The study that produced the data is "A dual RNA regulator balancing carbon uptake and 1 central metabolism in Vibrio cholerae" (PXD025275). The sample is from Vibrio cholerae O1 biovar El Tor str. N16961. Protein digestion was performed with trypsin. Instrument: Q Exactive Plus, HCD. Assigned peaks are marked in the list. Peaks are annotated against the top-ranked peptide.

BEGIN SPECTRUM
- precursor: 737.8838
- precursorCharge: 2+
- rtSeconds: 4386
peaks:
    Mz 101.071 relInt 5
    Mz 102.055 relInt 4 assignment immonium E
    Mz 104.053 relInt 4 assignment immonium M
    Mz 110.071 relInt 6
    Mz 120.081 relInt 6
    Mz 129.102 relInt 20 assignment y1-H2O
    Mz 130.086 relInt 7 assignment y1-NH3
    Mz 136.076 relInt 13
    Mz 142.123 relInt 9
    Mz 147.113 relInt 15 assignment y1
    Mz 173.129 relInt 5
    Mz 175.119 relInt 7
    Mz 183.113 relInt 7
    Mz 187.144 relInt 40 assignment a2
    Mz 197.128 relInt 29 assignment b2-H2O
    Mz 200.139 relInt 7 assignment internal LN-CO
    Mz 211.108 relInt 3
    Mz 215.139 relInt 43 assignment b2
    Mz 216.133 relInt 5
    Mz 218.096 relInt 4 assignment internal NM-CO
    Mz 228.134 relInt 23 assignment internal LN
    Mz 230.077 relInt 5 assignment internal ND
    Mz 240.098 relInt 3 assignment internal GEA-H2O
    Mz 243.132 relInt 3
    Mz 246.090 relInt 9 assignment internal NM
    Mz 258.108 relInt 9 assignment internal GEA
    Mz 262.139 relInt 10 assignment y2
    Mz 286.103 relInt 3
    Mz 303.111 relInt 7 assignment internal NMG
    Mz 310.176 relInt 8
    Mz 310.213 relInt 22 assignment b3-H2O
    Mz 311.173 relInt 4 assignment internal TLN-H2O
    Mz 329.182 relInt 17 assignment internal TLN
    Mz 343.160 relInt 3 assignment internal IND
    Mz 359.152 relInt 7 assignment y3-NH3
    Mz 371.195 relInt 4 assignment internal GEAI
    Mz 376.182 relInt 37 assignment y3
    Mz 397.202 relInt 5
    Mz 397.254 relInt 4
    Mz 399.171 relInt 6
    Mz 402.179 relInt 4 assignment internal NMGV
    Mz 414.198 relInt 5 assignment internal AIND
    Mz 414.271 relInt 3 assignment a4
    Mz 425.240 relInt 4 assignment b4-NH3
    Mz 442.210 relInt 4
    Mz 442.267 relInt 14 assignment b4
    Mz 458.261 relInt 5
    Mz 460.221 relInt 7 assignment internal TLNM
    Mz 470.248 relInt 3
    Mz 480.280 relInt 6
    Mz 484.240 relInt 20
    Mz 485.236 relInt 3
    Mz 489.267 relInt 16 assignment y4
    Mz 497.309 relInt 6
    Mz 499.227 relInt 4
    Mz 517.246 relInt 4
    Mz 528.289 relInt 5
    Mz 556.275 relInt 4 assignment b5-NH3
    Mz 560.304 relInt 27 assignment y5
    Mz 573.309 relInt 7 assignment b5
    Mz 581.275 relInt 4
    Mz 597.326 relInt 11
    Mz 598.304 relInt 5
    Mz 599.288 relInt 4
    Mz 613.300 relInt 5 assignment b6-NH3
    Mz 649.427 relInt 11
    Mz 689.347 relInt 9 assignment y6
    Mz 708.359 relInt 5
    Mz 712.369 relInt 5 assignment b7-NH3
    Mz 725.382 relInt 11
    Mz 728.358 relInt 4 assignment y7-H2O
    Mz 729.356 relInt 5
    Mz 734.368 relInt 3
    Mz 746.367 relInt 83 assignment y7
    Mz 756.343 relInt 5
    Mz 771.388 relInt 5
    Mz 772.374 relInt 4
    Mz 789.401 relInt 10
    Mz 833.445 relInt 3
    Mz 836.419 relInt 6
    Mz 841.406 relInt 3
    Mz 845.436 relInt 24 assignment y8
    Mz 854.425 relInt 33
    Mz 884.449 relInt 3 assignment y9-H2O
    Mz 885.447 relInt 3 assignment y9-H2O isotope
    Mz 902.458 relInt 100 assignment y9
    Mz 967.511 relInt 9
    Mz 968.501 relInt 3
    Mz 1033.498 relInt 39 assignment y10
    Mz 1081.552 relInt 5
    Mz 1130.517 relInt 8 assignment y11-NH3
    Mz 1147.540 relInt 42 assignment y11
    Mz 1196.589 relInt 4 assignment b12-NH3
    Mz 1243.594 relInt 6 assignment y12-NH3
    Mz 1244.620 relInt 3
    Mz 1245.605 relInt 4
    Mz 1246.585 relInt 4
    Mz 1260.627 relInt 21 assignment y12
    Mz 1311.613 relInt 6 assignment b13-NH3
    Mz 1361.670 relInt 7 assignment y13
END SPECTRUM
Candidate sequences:
1) ITLNMGVGEAINDK: 99%
Modifications: none; Formula: C62H107N17O22S; Theoretical neutral mass: 1473.7497 Da; Precursor mass error: +2.2 ppm; Matched intensity: 72%; Bonds covered: 13 of 13; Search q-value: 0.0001; From protein: Large ribosomal subunit protein uL5 (rplE, Q9KNZ6); Protein positions: 34-47; Precursor neutral mass: 1473.753 Da; Order not shown by the fragments: none